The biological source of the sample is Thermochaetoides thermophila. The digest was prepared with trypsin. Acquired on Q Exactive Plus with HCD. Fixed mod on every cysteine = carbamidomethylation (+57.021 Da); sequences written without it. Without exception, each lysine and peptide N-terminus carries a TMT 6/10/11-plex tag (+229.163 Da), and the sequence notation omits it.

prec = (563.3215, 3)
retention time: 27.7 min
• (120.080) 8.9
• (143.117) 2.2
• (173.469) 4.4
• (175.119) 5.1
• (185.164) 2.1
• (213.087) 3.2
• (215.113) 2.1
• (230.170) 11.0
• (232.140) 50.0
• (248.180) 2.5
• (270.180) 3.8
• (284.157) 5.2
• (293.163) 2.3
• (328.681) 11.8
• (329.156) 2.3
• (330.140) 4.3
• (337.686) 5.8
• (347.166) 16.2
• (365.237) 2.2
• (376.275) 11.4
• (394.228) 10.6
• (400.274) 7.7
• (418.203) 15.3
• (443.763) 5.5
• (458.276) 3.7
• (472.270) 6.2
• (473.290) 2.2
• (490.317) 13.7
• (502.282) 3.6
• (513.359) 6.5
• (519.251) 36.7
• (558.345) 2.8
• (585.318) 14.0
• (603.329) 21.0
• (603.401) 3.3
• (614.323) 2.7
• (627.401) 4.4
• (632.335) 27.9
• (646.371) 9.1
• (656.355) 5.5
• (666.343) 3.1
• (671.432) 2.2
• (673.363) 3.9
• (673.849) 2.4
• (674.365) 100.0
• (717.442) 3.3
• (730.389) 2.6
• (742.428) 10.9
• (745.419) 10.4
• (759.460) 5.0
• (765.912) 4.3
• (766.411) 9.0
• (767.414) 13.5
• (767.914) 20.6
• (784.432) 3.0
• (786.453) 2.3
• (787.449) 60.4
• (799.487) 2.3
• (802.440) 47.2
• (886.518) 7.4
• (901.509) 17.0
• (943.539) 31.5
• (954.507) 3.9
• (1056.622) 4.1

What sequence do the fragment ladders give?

Precursor at m/z 563.3215 and 3+, hence neutral mass 1686.943 Da.

y series, C-terminal residue first, counted from water plus a proton (19.018):
y1 175.119: +156.101 = R
y2 232.140: +57.021 = G
y3 347.166: +115.026 = maybe D
y4 418.203: +71.037 = A
y5 519.251: +101.048 = T
y6 632.335: +113.084 = L/I
y7 745.419: +113.084 = L/I
y8 802.440: +57.021 = G
y9 901.509: +99.069 = V
Intact peptide (MH+) less the final y ion: 786.44 = a gap, not read here

b-ion series, N-terminus onward, starting at 1.007 (a proton):
b? 502.282: +501.275 = a gap, not read here
b? 603.329: +101.047 = T
b? 674.365: +71.036 = A
b? 787.449: +113.084 = L/I
b? 886.518: +99.069 = V
b? 943.539: +57.021 = G
b? 1056.622: +113.083 = L/I

From these steps alone: {501.275}TALVGLLTA{115.026}GR. Any L could be I.

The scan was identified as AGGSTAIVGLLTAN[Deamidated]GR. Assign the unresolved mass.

The gap of 501.275 is [TMT6plex]-AGGS, calculated 501.275.
The gap of 115.026 is N[Deamidated], calculated 115.027.
Whole peptide: calculated 1686.947 Da, measured 1686.943.

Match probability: 0.99
Fragment matches: 175.119 y1+, 215.113 y2-NH3+, 230.170 intact tag, 232.140 y2+, 270.180 int IVG, 329.156 y3-H2O+, 330.140 y3-NH3+, 347.166 y3+, 418.203 y4+, 502.282 b4+, 519.251 y5+, 585.318 b5-H2O+, 603.329 b5+, 614.323 y6-H2O+, 632.335 y6+, 646.371 a6+, 656.355 b6-H2O+, 674.365 b6+, 745.419 y7+, 759.460 a7+, 784.432 y8-H2O+, 787.449 b7+, 802.440 y8+, 886.518 b8+, 901.509 y9+, 943.539 b9+, 1056.622 b10+